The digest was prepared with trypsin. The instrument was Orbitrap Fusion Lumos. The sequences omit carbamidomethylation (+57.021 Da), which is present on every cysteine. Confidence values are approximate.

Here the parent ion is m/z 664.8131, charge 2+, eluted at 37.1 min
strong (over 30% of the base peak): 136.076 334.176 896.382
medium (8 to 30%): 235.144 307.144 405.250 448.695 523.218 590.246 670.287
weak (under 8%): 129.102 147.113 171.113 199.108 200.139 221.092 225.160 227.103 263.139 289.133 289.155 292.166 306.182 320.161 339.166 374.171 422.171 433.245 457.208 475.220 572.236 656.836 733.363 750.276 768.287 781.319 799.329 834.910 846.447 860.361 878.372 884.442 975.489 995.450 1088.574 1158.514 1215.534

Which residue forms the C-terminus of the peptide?
Lysine (K).

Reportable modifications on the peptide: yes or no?
Nope.

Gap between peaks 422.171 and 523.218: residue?
The residue matching the gap of 101.047 is threonine (T), residue mass 101.048.

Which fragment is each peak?
ion	m/z
y1 +K	147.113
y2 +C	307.144
y3 +D	422.171
y4 +T	523.218
y5 +F	670.287
y6 +E	799.329
y7 +P	896.382
y7++	448.695
y8 +V	995.450
y9 +Y	1158.514
y10 +G	1215.534
b2 +LG	171.113
b3 +Y	334.176
b4 +V	433.245
y1-H2O	129.102
y2-H2O	289.133
y6-H2O	781.319
y7-H2O	878.372
a3	306.182
a4	405.250
int. PE-CO	199.108
int. GY	221.092
int. PE	227.103
int. YV-CO	235.144
int. YV	263.139
int. GYV	320.161
int. PEF	374.171
int. PEFT	475.220
int. PEFTD	590.246
int. PEFTDC	750.276
immonium Y	136.076

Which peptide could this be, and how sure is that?
LGYVPEFTDCK
How sure: confident, 99%
Could also be: none in contention

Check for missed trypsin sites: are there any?
Zero.

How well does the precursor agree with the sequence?
Referenced to the computed m/z of 664.8132, the error is -0.1 ppm.